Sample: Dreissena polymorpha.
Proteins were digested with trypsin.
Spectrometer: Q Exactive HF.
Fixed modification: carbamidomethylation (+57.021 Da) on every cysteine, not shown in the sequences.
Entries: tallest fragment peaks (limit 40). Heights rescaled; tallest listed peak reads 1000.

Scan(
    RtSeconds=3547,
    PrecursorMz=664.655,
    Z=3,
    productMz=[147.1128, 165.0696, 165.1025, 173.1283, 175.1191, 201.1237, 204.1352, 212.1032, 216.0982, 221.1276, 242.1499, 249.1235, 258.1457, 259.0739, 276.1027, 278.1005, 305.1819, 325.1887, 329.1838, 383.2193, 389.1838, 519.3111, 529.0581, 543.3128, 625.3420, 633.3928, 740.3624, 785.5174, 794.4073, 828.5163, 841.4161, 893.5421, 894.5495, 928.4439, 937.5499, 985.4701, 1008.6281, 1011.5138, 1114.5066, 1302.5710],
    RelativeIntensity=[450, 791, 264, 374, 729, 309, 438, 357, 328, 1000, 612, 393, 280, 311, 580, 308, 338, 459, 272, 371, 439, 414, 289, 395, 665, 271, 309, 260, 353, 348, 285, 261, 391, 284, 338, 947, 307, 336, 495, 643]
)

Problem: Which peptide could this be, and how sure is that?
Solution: IQTFSIGMEGSTDLEHAR, probability 99%

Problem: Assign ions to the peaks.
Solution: 985.4701 = y9; 175.1191 = y1; 625.3420 = y5; 1302.5710 = y12; 242.1499 = b2; 1114.5066 = y10; 325.1887 = b3-H2O; 389.1838 = int SIGM; 383.2193 = y3; 740.3624 = y6; 841.4161 = y7; 928.4439 = y8; 258.1457 = int SIG

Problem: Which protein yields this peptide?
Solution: Asparagine synthetase [glutamine-hydrolyzing] (DPMN_014774, A0A9D4NBL2), residues 279 to 296.

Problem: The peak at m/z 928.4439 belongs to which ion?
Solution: Peak at m/z 928.4439, assigned y8: the last 8 residues (STDLEHAR), charge 1+.

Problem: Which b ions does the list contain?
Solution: b2.

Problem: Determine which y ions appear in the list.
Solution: y1, y3, y5, y6, y7, y8, y9, y10 and y12.